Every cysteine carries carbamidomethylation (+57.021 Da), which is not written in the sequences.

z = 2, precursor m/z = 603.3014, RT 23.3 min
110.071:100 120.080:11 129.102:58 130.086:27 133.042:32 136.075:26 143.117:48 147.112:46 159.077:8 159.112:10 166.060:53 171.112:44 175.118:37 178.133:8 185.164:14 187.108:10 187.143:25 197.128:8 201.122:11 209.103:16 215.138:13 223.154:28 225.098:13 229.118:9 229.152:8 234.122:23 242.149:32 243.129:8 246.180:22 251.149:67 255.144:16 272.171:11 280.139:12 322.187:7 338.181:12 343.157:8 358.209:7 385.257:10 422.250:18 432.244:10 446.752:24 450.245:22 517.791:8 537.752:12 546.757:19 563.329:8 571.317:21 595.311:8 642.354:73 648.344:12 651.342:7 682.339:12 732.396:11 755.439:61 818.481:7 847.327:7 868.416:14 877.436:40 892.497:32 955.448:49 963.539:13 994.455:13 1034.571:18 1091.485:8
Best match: IHSWSYGEVK
Estimated confidence: 0.99
Could also be: none
Chemical formula: C56H80N14O16 | Intensity explained: 36% | Bonds covered: 8 of 9 | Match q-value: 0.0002 | Order taken from the database: G7-E8
Ion assignments:
  110.071 immonium H
  129.102 y1-H2O
  130.086 y1-NH3
  136.075 immonium Y
  147.112 y1
  223.154 a2
  229.152 y2-NH3
  246.180 y2
  251.149 b2
  338.181 b3
  432.244 y4
  537.752 y9-H2O(2+)
  546.757 y9(2+)
  595.311 y5
  682.339 y6
  868.416 y7
  955.448 y8
Probable co-eluting peptide: AVAAHIAGELPR [z=2] - b2 171.112, y1 175.118, b3 242.149, y2 272.171, y3 385.257, b5 450.245, b6 563.329, y5 571.317, y6 642.354, y7 755.439, y8 892.497, y9 963.539, y10 1034.571

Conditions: Sample conditions: organism: human gut metagenome; material: feces (ex vivo cultured gut microbiota). Digestion: trypsin. MS/MS on Orbitrap Exploris 480, fragmentation by HCD.